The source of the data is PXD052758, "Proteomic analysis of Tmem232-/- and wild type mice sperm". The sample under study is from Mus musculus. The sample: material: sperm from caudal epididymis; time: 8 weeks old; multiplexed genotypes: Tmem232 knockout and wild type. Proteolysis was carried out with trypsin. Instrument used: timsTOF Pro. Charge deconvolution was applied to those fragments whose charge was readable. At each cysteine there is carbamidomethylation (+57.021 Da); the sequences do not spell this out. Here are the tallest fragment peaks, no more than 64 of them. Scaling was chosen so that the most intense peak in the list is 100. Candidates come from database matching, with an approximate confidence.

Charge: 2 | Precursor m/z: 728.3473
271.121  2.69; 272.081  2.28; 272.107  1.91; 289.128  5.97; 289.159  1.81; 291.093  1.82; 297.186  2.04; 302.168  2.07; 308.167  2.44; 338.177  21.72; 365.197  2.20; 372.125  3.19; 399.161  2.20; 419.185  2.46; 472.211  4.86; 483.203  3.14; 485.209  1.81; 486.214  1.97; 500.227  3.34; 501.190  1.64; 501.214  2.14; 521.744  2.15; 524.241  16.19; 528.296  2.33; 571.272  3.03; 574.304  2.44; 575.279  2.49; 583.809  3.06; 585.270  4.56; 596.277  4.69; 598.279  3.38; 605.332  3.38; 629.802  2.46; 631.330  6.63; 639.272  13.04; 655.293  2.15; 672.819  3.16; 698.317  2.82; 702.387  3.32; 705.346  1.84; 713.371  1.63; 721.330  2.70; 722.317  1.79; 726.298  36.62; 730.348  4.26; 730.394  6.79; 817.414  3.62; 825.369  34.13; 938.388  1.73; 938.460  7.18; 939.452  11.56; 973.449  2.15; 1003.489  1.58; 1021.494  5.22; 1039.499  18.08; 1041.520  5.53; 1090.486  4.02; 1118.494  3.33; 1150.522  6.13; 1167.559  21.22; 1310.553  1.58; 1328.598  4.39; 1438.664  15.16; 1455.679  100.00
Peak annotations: [(271.121, "b2-H2O"), (272.107, "b2-NH3"), (289.128, "b2"), (338.177, "y2"), (500.227, "b4-H2O"), (501.214, "b4-NH3"), (524.241, "y4"), (575.279, "y10-H2O^2"), (631.330, "b5"), (639.272, "y5"), (655.293, "y11-H2O^2"), (713.371, "b6-NH3"), (726.298, "y6"), (730.394, "b6"), (817.414, "b7"), (825.369, "y7"), (938.460, "y8"), (1003.489, "b9"), (1021.494, "y9-H2O"), (1039.499, "y9"), (1118.494, "b10"), (1150.522, "y10-NH3"), (1167.559, "y10"), (1310.553, "y11-NH3"), (1455.679, "p")]
Matches:
1. KCQTLVSDADYR | 99%
Modified residues: only the fixed ones
Error: -1.6 ppm
Cleavages seen: 9 of 11
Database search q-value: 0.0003
Protein: Nebulin (Neb, A0A571BF58)
Species: Mus musculus
Observed mass: 1454.680 Da
Order taken from the database: K1-C2, Y11-R12